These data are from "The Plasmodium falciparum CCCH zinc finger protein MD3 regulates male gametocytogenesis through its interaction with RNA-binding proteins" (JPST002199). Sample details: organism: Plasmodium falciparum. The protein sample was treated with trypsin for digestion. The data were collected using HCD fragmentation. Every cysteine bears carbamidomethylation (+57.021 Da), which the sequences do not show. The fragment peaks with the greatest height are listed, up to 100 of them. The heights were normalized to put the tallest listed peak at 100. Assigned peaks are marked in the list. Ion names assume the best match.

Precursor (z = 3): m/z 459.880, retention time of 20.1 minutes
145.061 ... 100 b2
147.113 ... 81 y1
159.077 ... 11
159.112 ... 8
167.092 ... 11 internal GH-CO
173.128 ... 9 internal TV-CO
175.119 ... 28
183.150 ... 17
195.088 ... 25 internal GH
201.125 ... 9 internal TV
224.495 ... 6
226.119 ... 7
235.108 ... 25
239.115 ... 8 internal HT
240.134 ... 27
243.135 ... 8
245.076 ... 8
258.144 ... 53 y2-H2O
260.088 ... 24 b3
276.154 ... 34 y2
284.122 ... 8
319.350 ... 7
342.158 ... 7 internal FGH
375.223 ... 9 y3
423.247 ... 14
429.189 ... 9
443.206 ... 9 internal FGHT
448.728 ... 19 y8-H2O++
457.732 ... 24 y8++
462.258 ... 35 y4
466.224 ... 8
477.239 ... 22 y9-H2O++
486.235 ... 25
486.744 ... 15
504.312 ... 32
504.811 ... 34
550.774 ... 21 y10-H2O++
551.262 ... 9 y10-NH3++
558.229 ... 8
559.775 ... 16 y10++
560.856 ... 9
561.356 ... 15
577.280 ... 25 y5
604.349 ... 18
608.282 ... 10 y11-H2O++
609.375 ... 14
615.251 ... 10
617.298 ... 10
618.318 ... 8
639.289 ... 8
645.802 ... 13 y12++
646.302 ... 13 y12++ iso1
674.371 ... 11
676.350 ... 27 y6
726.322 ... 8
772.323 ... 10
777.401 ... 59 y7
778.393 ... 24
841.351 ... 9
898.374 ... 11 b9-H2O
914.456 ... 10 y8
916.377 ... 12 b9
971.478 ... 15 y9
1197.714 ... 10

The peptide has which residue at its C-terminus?
K, that is, lysine.

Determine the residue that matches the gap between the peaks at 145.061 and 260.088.
The two peaks differ by 115.027; this matches aspartate (D), residue mass 115.027.

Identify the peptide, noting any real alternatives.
{"SGDFGHTVDSVEK": 0.99}

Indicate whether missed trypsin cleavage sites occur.
No site was missed.

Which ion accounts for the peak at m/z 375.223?
At m/z 375.223 the ion is y3, which denotes the last 3 residues (VEK), charge 1+.

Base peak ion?
The peak at m/z 145.061 is assigned to b2, which represents the first 2 residues (SG), charge 1+.

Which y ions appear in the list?
y1, y2, y3, y4, y5, y6, y7, y8, y9, y10 and y12.